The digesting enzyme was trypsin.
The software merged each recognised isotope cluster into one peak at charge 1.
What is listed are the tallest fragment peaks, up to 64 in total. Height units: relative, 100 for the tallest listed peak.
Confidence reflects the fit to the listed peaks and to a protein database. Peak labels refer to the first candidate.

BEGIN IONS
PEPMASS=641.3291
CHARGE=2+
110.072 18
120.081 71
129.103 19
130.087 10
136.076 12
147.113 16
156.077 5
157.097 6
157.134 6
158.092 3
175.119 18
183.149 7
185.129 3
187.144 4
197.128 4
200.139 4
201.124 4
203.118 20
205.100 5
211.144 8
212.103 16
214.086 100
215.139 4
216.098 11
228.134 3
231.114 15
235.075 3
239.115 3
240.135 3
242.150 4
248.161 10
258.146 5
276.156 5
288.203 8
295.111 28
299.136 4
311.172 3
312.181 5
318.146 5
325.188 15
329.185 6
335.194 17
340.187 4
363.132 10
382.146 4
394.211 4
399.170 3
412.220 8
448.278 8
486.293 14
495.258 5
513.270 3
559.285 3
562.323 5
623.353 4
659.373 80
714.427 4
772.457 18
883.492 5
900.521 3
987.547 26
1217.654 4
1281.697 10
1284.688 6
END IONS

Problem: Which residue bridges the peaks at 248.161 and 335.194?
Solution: Taking the difference yields 87.033, in agreement with serine (S), residue mass 87.032.

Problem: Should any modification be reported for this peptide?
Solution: Affirmative: oxidation on M2.

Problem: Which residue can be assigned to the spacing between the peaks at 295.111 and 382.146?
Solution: gap=87.035; residue=serine (S); residue mass=87.032

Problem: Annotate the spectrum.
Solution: y6 659.373 | immonium F 120.081 | b2 295.111 | y9 987.547 | y1-H2O 129.103 | y7 772.457 | y3 335.194 | PN internal 212.103 | y1 147.113 | b2-CH4SO 231.114 | LPN internal 325.188 | SQ internal 216.098 | y2 248.161 | M(+15.99)SQ internal 363.132 | y1-NH3 130.087 | LP internal 211.144 | y4 448.278 | PNLS internal 412.220 | LP-CO internal 183.149 | SQL internal 329.185 | y8-NH3 883.492 | b3-CH4SO 318.146 | y5 562.323 | LS internal 201.124 | QL internal 242.150 | NL-CO internal 200.139 | b3 382.146 | y8 900.521 | PNLST internal 513.270 | y10-NH3 2+ 559.285 | M(+15.99)S internal 235.075 | NL internal 228.134 | SQL-H2O internal 311.172

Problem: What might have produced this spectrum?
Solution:
  FM(+15.99)SQLPNLSTK, confident

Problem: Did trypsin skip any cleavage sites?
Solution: There are none.

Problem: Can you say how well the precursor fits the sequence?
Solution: We calculate m/z 641.3290, so the error is +0.1 ppm.